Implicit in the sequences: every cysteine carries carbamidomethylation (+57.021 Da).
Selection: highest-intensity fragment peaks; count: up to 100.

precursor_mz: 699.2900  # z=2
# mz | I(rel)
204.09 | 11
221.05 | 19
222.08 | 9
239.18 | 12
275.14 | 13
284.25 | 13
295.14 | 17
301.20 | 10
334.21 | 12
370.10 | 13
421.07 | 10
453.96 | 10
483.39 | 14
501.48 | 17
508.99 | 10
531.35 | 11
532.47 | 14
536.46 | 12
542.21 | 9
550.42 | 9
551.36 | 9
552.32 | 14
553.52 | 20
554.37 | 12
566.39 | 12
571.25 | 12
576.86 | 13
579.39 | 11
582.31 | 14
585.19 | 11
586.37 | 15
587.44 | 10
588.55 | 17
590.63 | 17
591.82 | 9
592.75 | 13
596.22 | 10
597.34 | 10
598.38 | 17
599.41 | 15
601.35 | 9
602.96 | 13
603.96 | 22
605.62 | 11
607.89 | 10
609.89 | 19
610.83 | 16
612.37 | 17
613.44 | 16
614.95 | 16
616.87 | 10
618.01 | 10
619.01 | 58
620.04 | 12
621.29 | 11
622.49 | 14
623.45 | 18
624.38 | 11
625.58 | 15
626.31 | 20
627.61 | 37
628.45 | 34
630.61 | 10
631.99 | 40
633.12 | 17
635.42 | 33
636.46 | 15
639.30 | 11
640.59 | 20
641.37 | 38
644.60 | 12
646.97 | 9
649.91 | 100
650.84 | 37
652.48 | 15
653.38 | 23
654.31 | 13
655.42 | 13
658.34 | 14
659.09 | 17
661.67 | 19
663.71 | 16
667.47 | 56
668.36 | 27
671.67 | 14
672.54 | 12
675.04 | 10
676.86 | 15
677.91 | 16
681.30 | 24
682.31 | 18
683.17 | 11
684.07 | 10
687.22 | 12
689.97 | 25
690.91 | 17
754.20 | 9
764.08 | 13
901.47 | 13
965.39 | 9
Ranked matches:
1. SDMVMM[Oxidation]HEHHK (50%)
2. SDMVM[Oxidation]MHEHHK (40%)
These differ only in where the modification sits.
Protein match: Peptidyl-glycine alpha-amidating monooxygenase (PAM, P19021)
Position in protein: 353-363
Protein's organism: Homo sapiens
Neutral mass: 1396.565 Da
Matched peaks, taking the likeliest candidate:
284.25	y2
334.21	b3
421.07	y3
550.42	y4
687.22	y5
965.39	y7

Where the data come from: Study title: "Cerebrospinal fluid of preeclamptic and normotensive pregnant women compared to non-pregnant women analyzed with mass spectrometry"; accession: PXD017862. Species sampled: Homo sapiens. Recorded for this sample: material: cerebrospinal fluid; clinical group: preeclampsia. Proteins were proteolysed with trypsin. Note that the instrument was Orbitrap Fusion Lumos. The fragment scans are low resolution (about ±0.5 m/z).